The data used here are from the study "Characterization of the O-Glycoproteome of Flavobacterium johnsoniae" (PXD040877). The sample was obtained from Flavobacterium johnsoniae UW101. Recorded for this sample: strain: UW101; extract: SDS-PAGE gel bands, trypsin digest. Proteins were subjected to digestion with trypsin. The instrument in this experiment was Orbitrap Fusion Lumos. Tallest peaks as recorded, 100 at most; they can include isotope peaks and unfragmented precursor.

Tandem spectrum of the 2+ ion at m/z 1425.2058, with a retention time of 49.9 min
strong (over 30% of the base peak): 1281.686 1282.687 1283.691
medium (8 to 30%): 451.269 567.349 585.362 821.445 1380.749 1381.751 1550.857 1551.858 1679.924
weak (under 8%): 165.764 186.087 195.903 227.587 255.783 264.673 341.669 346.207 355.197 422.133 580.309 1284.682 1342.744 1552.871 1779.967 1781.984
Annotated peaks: [(451.27, "y3"), (580.31, "y4"), (821.45, "y6"), (1281.69, "y10"), (1282.69, "y10 iso1"), (1283.69, "y10 iso2"), (1380.75, "y11"), (1381.75, "y11 iso1"), (1550.86, "y13"), (1551.86, "y13 iso1"), (1552.87, "y13 iso2"), (1779.97, "y15")]
ID: ISNASDFGDYTQGLVPTYVQLEYLR
Conf.: 90%
Not ruled out: n/a
Modifications: none; Calculated mass: 2848.3919 Da; Matched intensity: 75%; Bond coverage: 7 of 24; Organism: Flavobacterium johnsoniae; Neutral mass: 2848.397 Da; Order not shown by the fragments: I1-Y10, T11-Q12, G13-L14, P16-V19, Q20-L21, Y23-R25